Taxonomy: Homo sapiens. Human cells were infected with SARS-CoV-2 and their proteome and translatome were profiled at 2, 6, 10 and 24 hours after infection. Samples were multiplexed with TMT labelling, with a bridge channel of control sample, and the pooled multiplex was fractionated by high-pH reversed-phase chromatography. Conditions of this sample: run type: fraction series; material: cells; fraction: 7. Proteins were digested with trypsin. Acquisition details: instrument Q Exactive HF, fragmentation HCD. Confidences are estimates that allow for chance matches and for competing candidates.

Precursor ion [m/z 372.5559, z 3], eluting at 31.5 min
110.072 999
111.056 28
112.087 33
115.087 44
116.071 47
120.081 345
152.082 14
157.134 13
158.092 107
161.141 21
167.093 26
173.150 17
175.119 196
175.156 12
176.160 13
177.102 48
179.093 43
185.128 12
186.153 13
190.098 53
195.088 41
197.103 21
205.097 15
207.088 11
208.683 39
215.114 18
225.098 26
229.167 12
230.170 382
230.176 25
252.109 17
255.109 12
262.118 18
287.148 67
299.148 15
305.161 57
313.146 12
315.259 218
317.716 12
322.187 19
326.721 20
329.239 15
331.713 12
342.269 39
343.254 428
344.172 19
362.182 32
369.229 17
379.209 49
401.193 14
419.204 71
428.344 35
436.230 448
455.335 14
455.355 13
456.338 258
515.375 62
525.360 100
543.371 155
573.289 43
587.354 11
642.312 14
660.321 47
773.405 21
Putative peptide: (+229.16)-ILSHGGFR 0.99
Molecular formula: C48[13C]4H83N14[15N]O12 | Share of listed intensity explained: 88% | Precursor neutral mass: 1114.646 Da
Fragment annotation: 110.072 = immonium H, 436.230 = y4, 343.254 = b1, 230.170 = cleaved tag, 120.081 = immonium F, 456.338 = b2, 315.259 = a1, 175.119 = y1, 543.371 = b3, 158.092 = y1-NH3, 525.360 = b3-H2O, 419.204 = y4-NH3, 287.148 = y5^2+, 515.375 = a3, 305.161 = y2-NH3, 379.209 = y3, 177.102 = int GF-CO, 660.321 = y6, 573.289 = y5, 195.088 = int HG, 428.344 = a2, 112.087 = immonium R-NH3, 362.182 = y3-NH3, 225.098 = int SH, 167.093 = int HG-CO, 773.405 = y7, 197.103 = int SH-CO, 322.187 = y2, 262.118 = int GGF, 369.229 = b5^2+, 252.109 = int HGG, 205.097 = int GF, 642.312 = y6-H2O, 331.713 = b4-H2O^2+, 207.088 = int SH-H2O